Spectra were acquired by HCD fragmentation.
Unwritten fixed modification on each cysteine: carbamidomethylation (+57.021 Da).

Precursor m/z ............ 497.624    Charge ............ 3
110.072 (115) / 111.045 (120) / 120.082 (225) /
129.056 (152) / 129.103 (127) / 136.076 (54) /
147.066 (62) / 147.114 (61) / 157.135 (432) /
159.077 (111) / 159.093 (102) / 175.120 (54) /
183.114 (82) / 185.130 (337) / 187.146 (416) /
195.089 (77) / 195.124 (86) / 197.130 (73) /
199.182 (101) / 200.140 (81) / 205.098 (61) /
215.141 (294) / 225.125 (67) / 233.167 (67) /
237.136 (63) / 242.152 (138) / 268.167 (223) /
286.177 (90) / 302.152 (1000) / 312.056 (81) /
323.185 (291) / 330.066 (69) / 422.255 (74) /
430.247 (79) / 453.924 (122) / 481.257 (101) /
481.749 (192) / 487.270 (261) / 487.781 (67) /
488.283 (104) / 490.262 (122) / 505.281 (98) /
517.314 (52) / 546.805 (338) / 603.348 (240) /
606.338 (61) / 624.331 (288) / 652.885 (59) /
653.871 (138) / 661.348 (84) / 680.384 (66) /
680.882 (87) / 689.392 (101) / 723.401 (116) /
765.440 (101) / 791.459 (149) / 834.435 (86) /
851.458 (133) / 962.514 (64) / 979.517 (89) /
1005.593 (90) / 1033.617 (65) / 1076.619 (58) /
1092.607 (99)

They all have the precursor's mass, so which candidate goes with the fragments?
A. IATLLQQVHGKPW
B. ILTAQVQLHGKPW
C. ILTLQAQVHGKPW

A = IATLLQQVHGKPW.

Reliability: 0.99
Ions assigned: 205.098 is y1 | 302.152 is y2 | 430.247 is y3 | 487.270 is y4 | 624.331 is y5 | 723.401 is y6 | 851.458 is y7 | 979.517 is y8 | 490.262 is y8^2 | 1092.607 is y9 | 546.805 is y9^2 | 603.348 is y10^2 | 653.871 is y11^2 | 689.392 is y12^2 | 185.130 is b2 | 286.177 is b3 | 834.435 is y7-17 | 481.749 is y8-17^2 | 680.384 is y12-18^2 | 680.882 is y12-17^2 | 268.167 is b3-18 | 157.135 is a2 | 187.146 is internal TL-28 | 195.089 is internal HG | 197.130 is internal TL-18 | 215.141 is internal TL | 237.136 is internal VH | 242.152 is internal LQ | 323.185 is internal HGK | 422.255 is internal VHGK | 110.072 is imm H | 159.093 is imm W